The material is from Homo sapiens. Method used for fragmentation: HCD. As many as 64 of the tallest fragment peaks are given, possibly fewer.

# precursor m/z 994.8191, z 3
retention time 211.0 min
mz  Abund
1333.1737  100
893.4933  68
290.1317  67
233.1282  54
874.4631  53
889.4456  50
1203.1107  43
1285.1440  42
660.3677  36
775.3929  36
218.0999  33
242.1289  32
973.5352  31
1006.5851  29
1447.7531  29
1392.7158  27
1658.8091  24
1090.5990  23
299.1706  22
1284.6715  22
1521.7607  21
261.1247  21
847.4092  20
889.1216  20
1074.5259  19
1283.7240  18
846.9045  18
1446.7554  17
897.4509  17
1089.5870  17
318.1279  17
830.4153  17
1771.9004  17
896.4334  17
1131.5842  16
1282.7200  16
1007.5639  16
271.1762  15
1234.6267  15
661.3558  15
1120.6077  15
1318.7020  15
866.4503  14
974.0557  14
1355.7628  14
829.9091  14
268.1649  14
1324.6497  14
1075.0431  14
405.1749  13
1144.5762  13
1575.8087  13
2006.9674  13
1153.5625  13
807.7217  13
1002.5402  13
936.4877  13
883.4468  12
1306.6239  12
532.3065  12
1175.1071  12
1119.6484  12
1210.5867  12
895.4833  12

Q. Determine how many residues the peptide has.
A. Length: 26 residues.

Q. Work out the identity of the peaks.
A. 290.1317 is a2; 299.1706 is int(QAV); 318.1279 is b2; 405.1749 is int(PYGS); 532.3065 is y5; 660.3677 is y6; 775.3929 is y7; 829.9091 is y15++; 830.4153 is y15++ 13C; 874.4631 is y8; 973.5352 is y9; 1074.5259 is y19++; 1120.6077 is y10; 1203.1107 is y22++; 1234.6267 is y11; 1306.6239 is b11-H2O; 1324.6497 is b11; 1333.1737 is y24++; 1392.7158 is y13; 1521.7607 is y14; 1658.8091 is y15; 1771.9004 is y16

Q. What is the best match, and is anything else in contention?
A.
#1 WMPYGSLYNVLHEGTNFVVDQSQAVK - high, 99%